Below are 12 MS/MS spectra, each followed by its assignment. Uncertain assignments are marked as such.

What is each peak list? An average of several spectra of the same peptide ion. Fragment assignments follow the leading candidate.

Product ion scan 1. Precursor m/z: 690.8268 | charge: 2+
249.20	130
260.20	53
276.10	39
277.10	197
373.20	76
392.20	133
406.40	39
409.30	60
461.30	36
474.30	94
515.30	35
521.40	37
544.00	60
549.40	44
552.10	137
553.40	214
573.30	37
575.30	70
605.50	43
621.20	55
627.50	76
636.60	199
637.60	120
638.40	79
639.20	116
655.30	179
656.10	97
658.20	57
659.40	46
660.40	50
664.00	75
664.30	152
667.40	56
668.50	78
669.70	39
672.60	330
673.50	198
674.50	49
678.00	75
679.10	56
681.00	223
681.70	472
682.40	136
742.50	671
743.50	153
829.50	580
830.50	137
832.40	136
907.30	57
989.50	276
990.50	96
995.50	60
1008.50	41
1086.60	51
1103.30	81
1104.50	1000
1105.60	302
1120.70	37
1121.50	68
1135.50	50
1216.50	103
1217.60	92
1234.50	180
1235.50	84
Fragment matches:
260.20: y2+
373.20: y3+
474.30: y4+
742.50: y7+
829.50: y8+
989.50: y9+
1104.50: y10+
277.10: b2+
392.20: b3+
552.10: b4+
639.20: b5+
907.30: b8+
1008.50: b9+
1121.50: b10+
1234.50: b11+
667.40: y6-H2O+
1086.60: y10-H2O+
621.20: b5-H2O+
249.20: a2+
1216.50: b11-H2O+ or y11-NH3+
681.70: p-H2O++
743.50: y7+ M+1
830.50: y8+ M+1
990.50: y9+ M+1
1105.60: y10+ M+1
1235.50: b11+ M+1
Sequence: FEDC[+57.0215]SGPNTLLK 99%
Source protein: Probable pre-mRNA-splicing factor ATP-dependent RNA helicase prp43 (prp43, O42945); Protein's organism: Schizosaccharomyces pombe

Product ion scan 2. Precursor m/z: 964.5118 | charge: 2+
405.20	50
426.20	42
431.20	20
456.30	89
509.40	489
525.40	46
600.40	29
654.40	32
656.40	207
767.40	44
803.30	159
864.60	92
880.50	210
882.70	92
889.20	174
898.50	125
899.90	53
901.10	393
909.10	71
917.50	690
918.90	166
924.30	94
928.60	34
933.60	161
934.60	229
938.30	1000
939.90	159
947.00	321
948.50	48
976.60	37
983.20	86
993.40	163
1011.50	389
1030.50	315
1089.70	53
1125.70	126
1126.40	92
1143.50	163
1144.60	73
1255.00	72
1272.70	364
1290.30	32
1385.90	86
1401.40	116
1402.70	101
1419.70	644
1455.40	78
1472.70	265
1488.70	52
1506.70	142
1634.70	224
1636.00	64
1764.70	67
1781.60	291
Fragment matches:
509.40: y4+
803.30: y6+
917.50: y7+
1030.50: y8+
1143.50: y9+
1272.70: y10+
1385.90: y11+
1472.70: y12+
899.90: y15++
456.30: b4+
898.50: b8+
1011.50: b9+
1125.70: b10+
1419.70: b12+
1506.70: b13+
1634.70: b14+
405.20: y3-NH3+
525.40: b5-H2O+
767.40: b7-H2O+
880.50: b8-H2O+
993.40: b9-H2O+
1402.70: b12-NH3+
1488.70: b13-H2O+
1764.70: b15-NH3+
656.40: y5+ or b6+
1144.60: y9+ M+1
Sequence: ENVISLELLNFFSQFK 99%
Source protein: Intermembrane lipid transfer protein vps1302 (vps1302, O42926); Protein's organism: Schizosaccharomyces pombe

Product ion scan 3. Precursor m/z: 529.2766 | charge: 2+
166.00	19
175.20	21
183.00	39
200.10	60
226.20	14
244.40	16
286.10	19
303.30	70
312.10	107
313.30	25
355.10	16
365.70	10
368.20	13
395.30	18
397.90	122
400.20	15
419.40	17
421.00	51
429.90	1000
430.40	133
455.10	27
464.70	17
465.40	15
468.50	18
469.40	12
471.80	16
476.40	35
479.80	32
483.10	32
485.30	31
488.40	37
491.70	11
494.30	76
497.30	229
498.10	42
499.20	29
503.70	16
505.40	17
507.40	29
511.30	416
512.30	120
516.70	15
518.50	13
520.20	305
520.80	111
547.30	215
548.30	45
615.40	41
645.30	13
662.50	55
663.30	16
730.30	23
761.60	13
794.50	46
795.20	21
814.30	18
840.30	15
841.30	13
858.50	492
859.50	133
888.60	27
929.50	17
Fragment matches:
547.30: y4+
662.50: y5+
858.50: y7+
429.90: y7++
200.10: b2+
511.30: b5+
183.00: b2-NH3+
494.30: b5-NH3+
520.20: p-H2O++
512.30: b5+ M+1
548.30: y4+ M+1
859.50: y7+ M+1
Sequence: AQPVDM[+15.9949]RPK 99%
Source protein: Putative ATP-dependent RNA helicase ste13 (ste13, Q09181); Protein's organism: Schizosaccharomyces pombe

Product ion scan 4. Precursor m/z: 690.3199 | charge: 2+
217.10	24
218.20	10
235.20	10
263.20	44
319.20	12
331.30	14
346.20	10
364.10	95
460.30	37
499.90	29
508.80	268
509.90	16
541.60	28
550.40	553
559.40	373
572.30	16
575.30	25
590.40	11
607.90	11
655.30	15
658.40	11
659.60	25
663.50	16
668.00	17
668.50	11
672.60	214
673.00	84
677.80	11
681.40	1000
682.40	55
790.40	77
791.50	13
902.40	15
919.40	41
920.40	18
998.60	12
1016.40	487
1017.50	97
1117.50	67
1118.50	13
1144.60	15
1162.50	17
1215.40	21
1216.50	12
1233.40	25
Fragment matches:
460.30: y4+
575.30: y5+
790.40: y7+
919.40: y8+
1016.40: y9+
508.80: y9++
1117.50: y10+
559.40: y10++
263.20: b2+
364.10: b3+
1162.50: b10+
1233.40: b11+
499.90: y9-H2O++
550.40: y10-H2O++
681.40: p-H2O++
791.50: y7+ M+1
1017.50: y9+ M+1
1118.50: y10+ M+1
Sequence: FDTPETNDELAK 99%
Source protein: N-terminal acetyltransferase A complex catalytic subunit ard1 (ard1, Q9UTI3); Protein's organism: Schizosaccharomyces pombe

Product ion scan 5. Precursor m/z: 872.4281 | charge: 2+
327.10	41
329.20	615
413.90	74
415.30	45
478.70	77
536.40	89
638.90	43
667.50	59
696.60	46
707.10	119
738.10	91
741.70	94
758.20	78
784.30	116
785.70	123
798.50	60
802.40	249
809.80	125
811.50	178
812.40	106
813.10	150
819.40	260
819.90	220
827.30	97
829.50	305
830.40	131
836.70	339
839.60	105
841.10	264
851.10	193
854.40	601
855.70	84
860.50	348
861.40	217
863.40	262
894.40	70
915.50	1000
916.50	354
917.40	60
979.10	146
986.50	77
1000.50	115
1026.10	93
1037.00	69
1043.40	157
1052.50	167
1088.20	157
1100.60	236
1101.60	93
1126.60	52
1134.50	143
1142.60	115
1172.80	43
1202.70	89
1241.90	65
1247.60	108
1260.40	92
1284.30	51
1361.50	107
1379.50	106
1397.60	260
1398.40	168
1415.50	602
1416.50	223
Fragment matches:
329.20: y3+
915.50: y8+
986.50: y9+
1043.40: y10+
1100.60: y11+
1247.60: y12+
758.20: b7+
829.50: b8+
1415.50: b13+
1397.60: b13-H2O+
863.40: p-H2O++
830.40: b8+ M+1
916.50: y8+ M+1
1101.60: y11+ M+1
1398.40: b13-H2O+ M+1
1416.50: b13+ M+1
Sequence: FSDFFGGAPQFTIPGR 90%
Source protein: Pre-mRNA-splicing factor ATP-dependent RNA helicase prp16 (prp16, Q9P774); Protein's organism: Schizosaccharomyces pombe

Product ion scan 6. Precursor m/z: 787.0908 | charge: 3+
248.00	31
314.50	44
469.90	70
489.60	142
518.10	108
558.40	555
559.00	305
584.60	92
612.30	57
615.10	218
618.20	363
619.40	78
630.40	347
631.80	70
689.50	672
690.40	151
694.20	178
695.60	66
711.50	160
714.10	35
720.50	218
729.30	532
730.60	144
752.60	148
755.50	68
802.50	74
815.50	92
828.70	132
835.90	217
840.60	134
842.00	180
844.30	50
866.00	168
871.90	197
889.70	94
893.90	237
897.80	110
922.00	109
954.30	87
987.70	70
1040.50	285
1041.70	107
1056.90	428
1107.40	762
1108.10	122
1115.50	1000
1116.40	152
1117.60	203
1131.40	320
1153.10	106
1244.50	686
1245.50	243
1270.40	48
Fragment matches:
618.20: y5+
689.50: y6+
802.50: y7+
1115.50: y10+
558.40: y10++
615.10: y11++
922.00: y16++
630.40: b6+
729.30: b7+
1131.40: b10+
1244.50: b11+
835.90: b15++
871.90: b16++
1056.90: b19++
1107.40: b20++
612.30: b6-H2O+
954.30: b9-NH3+
690.40: y6+ M+1
1116.40: y10+ M+1
1245.50: b11+ M+1
Sequence: FGAQLLVLEC[+57.0215]IPESLAEQITK 99%
Source protein: Probable 3-methyl-2-oxobutanoate hydroxymethyltransferase (SPAC5H10.09c, Q09672); Protein's organism: Schizosaccharomyces pombe

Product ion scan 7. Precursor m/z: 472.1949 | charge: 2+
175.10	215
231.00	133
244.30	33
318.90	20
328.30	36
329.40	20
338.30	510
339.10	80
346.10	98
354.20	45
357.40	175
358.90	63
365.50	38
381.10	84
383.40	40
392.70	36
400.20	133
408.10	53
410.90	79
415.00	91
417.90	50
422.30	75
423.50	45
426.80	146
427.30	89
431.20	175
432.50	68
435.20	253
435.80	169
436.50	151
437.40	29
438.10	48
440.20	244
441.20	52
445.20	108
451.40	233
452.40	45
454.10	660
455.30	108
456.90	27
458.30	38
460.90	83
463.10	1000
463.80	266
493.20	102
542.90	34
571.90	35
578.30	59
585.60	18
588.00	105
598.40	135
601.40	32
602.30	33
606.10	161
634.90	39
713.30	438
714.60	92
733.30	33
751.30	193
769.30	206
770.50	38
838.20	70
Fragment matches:
175.10: y1+
338.30: y2+
451.40: y3+
598.40: y4+
713.30: y5+
357.40: y5++
415.00: y6++
231.00: b2+
346.10: b3+
493.20: b4+
606.10: b5+
769.30: b6+
751.30: b6-H2O+
463.10: p-H2O++
452.40: y3+ M+1
Sequence: DDDM[+15.9949]IYR 99%
Source protein: Cell wall alpha-1,3-glucan synthase ags1 (ags1, Q9USK8); Protein's organism: Schizosaccharomyces pombe

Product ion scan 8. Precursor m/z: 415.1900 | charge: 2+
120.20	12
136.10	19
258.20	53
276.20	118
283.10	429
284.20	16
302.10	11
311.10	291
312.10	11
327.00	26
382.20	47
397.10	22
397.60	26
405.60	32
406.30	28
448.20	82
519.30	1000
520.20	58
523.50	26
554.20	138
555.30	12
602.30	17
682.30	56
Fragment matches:
276.20: y2+
448.20: y4+
519.30: y5+
682.30: y6+
311.10: b2+
382.20: b3+
554.20: b5+
258.20: y2-H2O+
283.10: a2+
406.30: p-H2O++
136.10: Imm-Y
520.20: y5+ M+1
555.30: b5+ M+1
Sequence: FYAGDEK 98%
Source protein: Fatty acid synthase subunit beta (fas1, Q9UUG0); Protein's organism: Schizosaccharomyces pombe

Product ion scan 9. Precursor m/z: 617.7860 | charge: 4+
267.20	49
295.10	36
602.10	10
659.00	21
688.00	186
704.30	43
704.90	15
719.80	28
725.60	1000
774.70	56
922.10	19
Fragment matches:
659.00: y16+++
688.00: y17+++
725.60: y18+++
295.10: b2+
267.20: a2+
Sequence: FFLSRPEM[+15.9949]NEEM[+15.9949]HVEIDQGK 60%

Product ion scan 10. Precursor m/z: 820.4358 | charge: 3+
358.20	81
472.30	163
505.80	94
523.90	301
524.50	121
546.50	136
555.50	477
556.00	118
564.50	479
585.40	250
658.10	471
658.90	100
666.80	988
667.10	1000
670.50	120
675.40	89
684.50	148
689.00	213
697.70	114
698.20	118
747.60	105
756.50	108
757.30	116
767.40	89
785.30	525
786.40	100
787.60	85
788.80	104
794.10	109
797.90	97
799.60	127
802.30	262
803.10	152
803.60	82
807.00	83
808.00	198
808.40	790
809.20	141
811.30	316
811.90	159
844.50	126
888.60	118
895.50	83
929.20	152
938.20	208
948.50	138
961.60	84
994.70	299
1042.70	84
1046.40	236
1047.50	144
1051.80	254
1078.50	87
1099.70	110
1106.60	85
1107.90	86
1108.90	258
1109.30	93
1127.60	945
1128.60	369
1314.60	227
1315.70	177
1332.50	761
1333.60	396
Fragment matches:
358.20: y3+
585.40: y5+
684.50: y6+
785.30: y7+
948.50: y8+
1106.60: y10+
1332.50: y12+
667.10: y12++
808.40: y15++
895.50: y17++
1078.50: y21++
670.50: b6+
757.30: b7+
844.50: b8+
1127.60: b11+
564.50: b11++
756.50: b15++
888.60: b17++
938.20: b18++
1051.80: b20++
1108.90: b21++
767.40: y7-H2O+
555.50: b11-H2O++
747.60: b15-H2O++
929.20: b18-H2O++
1042.70: b20-H2O++
472.30: y4+ or b4+
994.70: y19++ or b19++
786.40: y7+ M+1
1128.60: b11+ M+1
1333.60: y12+ M+1
Sequence: FRPAVVSSPSVPEGTYTVLNNPK 99%
Source protein: Probable ubiquitin carboxyl-terminal hydrolase 16 (ubp16, O74442); Protein's organism: Schizosaccharomyces pombe

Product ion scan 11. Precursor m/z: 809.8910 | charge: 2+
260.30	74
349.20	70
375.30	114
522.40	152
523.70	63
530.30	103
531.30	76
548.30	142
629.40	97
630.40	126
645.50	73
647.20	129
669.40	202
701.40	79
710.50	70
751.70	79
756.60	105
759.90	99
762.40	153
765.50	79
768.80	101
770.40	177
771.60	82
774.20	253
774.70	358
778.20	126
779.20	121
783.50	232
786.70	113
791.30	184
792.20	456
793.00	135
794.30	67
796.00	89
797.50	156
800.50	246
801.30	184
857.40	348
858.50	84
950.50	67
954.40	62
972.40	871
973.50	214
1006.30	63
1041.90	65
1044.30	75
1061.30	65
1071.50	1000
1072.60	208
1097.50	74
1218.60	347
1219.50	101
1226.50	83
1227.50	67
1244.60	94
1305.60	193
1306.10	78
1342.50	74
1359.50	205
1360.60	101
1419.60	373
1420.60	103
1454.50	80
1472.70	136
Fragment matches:
260.30: y2+
375.30: y3+
522.40: y4+
669.40: y5+
770.40: y6+
857.40: y7+
972.40: y8+
1071.50: y9+
1218.60: y10+
1305.60: y11+
1419.60: y12+
710.50: y12++
774.70: y13++
548.30: b5+
647.20: b6+
762.40: b7+
950.50: b9+
1097.50: b10+
1244.60: b11+
1359.50: b12+
1472.70: b13+
954.40: y8-H2O+
701.40: y12-H2O++
765.50: y13-H2O++
530.30: b5-H2O+
629.40: b6-H2O+
630.40: b6-NH3+
1226.50: b11-H2O+
1342.50: b12-NH3+
1454.50: b13-H2O+
771.60: y6+ M+1
858.50: y7+ M+1
973.50: y8+ M+1
1072.60: y9+ M+1
1219.50: y10+ M+1
1360.60: b12+ M+1
1420.60: y12+ M+1
Sequence: AQNSFVDSTFFDIK 99%
Source protein: Intracellular protein transport protein uso1 (uso1, Q09857); Protein's organism: Schizosaccharomyces pombe

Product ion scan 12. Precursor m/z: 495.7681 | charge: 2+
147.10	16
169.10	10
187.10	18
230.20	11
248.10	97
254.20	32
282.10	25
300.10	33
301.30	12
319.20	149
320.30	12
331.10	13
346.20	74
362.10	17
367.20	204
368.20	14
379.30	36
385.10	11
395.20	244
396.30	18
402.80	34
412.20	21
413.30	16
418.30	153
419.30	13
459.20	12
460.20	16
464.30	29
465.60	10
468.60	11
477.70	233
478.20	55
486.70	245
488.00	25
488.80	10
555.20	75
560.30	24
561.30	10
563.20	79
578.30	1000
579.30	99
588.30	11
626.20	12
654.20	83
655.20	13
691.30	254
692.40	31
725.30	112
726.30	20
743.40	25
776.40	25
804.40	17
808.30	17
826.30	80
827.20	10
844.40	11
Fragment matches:
248.10: y2+
319.20: y3+
418.30: y4+
578.30: y5+
691.30: y6+
346.20: y6++
402.80: y7++
300.10: b3+
743.40: b7+
560.30: y5-H2O+
282.10: b3-H2O+
395.20: b4-H2O+
555.20: b5-H2O+
654.20: b6-H2O+
725.30: b7-H2O+
826.30: b8-H2O+
486.70: p-H2O++
396.30: b4-H2O+ M+1
419.30: y4+ M+1
579.30: y5+ M+1
655.20: b6-H2O+ M+1
692.40: y6+ M+1
726.30: b7-H2O+ M+1
827.20: b8-H2O+ M+1
Sequence: EGIIC[+57.0215]VATK 99%
Source protein: Profilin (cdc3, P39825); Protein's organism: Schizosaccharomyces pombe

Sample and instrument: Taxon: Schizosaccharomyces pombe. MS2 fragmentation method: CID. Fragment masses are of low resolution, good to about 0.5 m/z.